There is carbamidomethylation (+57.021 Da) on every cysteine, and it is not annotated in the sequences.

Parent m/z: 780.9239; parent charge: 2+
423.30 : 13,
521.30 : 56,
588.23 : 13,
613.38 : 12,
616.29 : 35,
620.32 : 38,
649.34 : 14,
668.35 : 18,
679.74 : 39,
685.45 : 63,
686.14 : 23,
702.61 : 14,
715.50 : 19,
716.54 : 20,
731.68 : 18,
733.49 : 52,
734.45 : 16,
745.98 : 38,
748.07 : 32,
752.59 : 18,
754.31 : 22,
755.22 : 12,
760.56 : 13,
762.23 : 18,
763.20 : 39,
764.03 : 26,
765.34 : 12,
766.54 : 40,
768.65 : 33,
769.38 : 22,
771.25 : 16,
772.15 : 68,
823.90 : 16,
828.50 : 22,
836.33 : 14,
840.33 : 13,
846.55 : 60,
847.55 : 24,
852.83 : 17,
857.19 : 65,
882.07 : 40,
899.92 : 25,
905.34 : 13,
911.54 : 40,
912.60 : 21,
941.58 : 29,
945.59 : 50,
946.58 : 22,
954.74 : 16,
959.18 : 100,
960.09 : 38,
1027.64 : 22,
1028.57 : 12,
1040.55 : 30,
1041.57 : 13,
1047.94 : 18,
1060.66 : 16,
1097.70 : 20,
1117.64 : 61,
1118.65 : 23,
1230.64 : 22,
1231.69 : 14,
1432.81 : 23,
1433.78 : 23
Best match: KSDIGDVILVGGMTR - 0.99
Modifications: none
Monoisotopic mass: 1559.8341 Da
Share of listed intensity explained: 41%
Cleavages seen: 10 of 14
Order not shown by the fragments: S2-D3, G12-R15
Labelled peaks: parent-H2O++ at 772.15, y(11)+ at 1117.64, y(8)+ at 846.55, y(5)+ at 521.30, y(7)+ at 733.49, y(9)+ at 945.59, y(6)+ at 620.32, b(6)+ at 616.29, b(10)+ at 1040.55, b(9)+ at 941.58, y(8)+ M+1 at 847.55, y(14)+ at 1432.81, y(11)+ M+1 at 1118.65, y(14)+ M+1 at 1433.78, y(9)+ M+1 at 946.58, b(8)+ at 828.50, y(12)+ at 1230.64, b(11)+ at 1097.70, b(7)+ or y(7)-H2O+ at 715.50, y(7)+ M+1 at 734.45, y(10)+ at 1060.66, y(12)+ M+1 at 1231.69, b(10)+ M+1 at 1041.57

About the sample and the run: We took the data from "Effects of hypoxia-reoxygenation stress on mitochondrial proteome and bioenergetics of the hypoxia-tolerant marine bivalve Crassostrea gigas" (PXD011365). Sample: Magallana gigas. The sample: material: gill mitochondria; extract: phosphoprotein-enriched mitochondrial proteins. For digestion, trypsin was used. MS2 resolution: low (0.5 m/z tolerance).